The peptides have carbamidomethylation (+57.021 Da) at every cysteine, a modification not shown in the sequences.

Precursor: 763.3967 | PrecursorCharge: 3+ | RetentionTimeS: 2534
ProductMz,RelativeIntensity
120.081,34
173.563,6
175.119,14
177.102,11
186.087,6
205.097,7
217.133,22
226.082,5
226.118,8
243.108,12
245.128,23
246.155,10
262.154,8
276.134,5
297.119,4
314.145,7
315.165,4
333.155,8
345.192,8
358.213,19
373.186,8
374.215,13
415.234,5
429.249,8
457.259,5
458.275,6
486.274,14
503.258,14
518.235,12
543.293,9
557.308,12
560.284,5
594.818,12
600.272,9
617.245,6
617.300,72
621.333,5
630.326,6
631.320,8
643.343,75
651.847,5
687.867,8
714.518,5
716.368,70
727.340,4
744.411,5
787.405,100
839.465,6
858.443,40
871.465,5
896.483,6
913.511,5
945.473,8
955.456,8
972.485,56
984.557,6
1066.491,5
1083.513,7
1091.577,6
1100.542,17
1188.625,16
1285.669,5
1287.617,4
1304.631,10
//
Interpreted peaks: y1 +R = 175.119; y2 +A = 246.155; y3 +Q = 374.215; y4 +E = 503.258; y5 +N = 617.300; y6 +V = 716.368; y7 +A = 787.405; y8 +A = 858.443; y9 +N = 972.485; y10 +Q = 1100.542; y12 +GF = 1304.631; b3 +GAP = 226.118; b4 +F = 373.186; b5 +L = 486.274; b6 +A = 557.308; b9 +NSL = 871.465; b10 +L = 984.557; y5-NH3 = 600.272; y9-NH3 = 955.456; y10-NH3 = 1083.513; y12-NH3 = 1287.617; a4 = 345.192; a5 = 458.275; int. GF-CO = 177.102; int. AN = 186.087; int. GF = 205.097; int. PF-CO = 217.133; int. QN = 243.108; int. PF = 245.128; int. FQ = 276.134; int. QNA = 314.145; int. NSL = 315.165; int. GFQ = 333.155; int. PFL = 358.213; int. APFL = 429.249; int. PFLAN = 543.293; int. PFLANS = 630.326; imm. F = 120.081
Ranking:
#1 GAPFLANSLLGFQNAAVNEQAR - 99%
Modified residues: none; Formula: C101H158N30O31; Theoretical neutral mass: 2287.1709 Da; Measured neutral mass: 2287.168 Da

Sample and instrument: Peptides were produced with trypsin as the protease. The instrument was Orbitrap Fusion.